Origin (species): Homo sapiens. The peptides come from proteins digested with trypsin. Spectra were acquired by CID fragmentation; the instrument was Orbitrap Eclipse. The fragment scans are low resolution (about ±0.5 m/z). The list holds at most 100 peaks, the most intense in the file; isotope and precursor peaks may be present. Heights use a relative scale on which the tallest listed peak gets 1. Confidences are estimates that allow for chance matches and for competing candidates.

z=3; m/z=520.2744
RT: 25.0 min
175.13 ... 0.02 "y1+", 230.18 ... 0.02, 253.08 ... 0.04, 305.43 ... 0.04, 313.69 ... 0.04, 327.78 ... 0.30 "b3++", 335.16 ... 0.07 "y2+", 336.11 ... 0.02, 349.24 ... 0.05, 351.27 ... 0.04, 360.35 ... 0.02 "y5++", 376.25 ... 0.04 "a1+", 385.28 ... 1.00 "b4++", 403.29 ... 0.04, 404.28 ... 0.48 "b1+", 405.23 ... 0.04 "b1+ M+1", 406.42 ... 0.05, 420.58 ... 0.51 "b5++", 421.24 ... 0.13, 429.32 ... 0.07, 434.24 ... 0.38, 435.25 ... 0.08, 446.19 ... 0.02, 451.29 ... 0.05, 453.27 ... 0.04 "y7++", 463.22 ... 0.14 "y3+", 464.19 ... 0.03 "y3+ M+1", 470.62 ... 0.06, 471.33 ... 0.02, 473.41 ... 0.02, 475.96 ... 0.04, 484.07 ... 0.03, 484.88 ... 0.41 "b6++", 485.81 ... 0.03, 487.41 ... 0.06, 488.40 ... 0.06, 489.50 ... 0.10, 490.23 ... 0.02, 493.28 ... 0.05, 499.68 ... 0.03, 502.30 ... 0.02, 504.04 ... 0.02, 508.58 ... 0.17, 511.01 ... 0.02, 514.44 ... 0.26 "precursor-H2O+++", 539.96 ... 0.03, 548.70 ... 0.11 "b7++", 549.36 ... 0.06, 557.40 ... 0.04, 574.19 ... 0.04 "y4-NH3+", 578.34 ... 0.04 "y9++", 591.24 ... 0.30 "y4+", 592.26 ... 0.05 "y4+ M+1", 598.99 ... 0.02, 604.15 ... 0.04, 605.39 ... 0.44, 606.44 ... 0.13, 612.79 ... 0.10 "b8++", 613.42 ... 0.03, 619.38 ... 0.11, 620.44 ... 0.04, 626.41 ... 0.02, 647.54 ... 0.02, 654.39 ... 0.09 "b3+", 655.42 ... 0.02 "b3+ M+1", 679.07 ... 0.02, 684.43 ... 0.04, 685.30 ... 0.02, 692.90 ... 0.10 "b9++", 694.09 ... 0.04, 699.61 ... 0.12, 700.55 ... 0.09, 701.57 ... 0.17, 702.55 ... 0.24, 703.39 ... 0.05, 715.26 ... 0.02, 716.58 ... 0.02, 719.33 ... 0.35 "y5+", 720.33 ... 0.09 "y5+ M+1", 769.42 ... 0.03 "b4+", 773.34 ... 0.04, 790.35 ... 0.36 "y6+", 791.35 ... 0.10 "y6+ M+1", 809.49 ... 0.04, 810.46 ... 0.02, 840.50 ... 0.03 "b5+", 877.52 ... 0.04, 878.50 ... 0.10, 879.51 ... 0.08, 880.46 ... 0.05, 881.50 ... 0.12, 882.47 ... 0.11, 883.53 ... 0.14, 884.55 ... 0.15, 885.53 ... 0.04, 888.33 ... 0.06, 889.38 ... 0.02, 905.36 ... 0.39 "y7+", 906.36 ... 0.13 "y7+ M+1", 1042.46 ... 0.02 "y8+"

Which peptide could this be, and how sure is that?
(tmtpro)-VLHDAQQQC(cam)R
Confidence: firm, 99%

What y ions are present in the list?
y1, y2, y3, y4, y5, y6, y7, y8 and y9.